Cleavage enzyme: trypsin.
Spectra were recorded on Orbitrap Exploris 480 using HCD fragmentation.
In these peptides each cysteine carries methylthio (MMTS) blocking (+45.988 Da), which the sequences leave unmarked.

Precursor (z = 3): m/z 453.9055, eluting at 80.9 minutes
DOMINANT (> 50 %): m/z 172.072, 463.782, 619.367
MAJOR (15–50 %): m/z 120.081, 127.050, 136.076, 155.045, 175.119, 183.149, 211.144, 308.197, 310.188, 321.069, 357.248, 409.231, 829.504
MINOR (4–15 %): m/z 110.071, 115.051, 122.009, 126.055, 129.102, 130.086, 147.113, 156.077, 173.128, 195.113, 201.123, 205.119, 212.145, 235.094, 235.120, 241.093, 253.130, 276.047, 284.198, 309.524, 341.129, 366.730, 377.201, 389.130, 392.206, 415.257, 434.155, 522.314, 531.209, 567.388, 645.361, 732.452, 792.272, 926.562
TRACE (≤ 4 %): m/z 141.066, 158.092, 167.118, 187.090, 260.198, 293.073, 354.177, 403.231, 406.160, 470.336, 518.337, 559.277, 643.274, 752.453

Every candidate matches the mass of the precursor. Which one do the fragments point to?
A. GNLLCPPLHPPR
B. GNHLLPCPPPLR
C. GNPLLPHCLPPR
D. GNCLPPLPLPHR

Answer: D

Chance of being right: 0.99
Marked peaks:
mz,ion
463.782,y8 2+
619.367,y5
172.072,b2
183.149,LP-CO internal
829.504,y7
409.231,y3
211.144,LP internal
321.069,b3
175.119,y1
308.197,LPP internal
310.188,y5 2+
155.045,b2-NH3
732.452,y6
415.257,y7 2+
110.071,Imm-H
235.120,PH internal
195.113,PP internal
522.314,y4
392.206,y3-NH3
926.562,y8
366.730,y6 2+
212.145,LP internal M+1
531.209,b5
205.119,y3 2+
434.155,b4
293.073,a3
406.160,a4
518.337,PPLPL internal
167.118,PP-CO internal
158.092,y1-NH3